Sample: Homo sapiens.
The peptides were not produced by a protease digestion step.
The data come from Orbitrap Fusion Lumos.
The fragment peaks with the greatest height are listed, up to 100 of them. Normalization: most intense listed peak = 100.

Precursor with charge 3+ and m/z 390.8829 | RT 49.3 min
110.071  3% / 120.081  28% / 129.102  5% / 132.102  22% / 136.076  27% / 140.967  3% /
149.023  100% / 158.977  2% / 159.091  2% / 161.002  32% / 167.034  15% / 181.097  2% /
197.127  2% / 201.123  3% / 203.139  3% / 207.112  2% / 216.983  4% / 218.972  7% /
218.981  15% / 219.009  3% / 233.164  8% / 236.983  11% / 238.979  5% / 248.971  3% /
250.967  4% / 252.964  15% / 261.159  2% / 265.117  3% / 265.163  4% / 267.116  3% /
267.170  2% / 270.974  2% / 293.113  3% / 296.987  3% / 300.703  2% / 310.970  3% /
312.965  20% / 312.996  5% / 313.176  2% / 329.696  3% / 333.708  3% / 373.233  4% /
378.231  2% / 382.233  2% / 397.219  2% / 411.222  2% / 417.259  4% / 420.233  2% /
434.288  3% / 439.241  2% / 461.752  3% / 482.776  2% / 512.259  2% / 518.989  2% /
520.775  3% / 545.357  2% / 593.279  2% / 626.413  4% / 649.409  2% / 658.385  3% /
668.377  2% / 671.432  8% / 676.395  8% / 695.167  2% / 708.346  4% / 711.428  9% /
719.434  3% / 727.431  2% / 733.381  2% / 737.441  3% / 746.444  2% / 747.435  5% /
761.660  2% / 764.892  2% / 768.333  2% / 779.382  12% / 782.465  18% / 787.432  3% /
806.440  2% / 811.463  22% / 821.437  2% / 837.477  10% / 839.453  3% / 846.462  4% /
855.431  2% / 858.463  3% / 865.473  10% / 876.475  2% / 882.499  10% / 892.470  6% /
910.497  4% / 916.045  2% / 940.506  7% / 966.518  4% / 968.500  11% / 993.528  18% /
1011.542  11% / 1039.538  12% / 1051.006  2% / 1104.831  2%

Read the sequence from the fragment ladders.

Precursor m/z 390.8829, charge 3+, neutral mass 1169.627 Da.

Reading from the N-terminal end, the b series starts at a proton (1.007):
b2 261.159: +260.152 = a mass that would fit F + L/I
b3 417.259: +156.100 = R
b4 545.357: +128.098 = K
b5 676.395: +131.038 = M
b6 839.453: +163.058 = Y
b7 968.500: +129.047 = E
b8 1039.538: +71.038 = A
Spacing between the final b ion and MH+ minus water: 113.09 = L/I

Partial sequence: <260.152>RKMYEAL. L = Leu or Ile.

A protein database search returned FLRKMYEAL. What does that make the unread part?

260.152 Da is FL, whose residues add up to 260.152.
Whole peptide: calculated 1169.627 Da, measured 1169.627.

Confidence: confident
Peak identities: 120.081 (imm(F)), 132.102 (y_1), 136.076 (imm(Y)), 203.139 (y_2), 233.164 (a_2), 261.159 (b_2), 329.696 (b_5-18(2+)), 417.259 (b_3), 420.233 (b_6(2+)), 545.357 (b_4), 658.385 (b_5-18), 676.395 (b_5), 811.463 (a_6), 839.453 (b_6), 892.470 (y_7-18), 940.506 (a_7), 968.500 (b_7), 1011.542 (a_8), 1039.538 (b_8)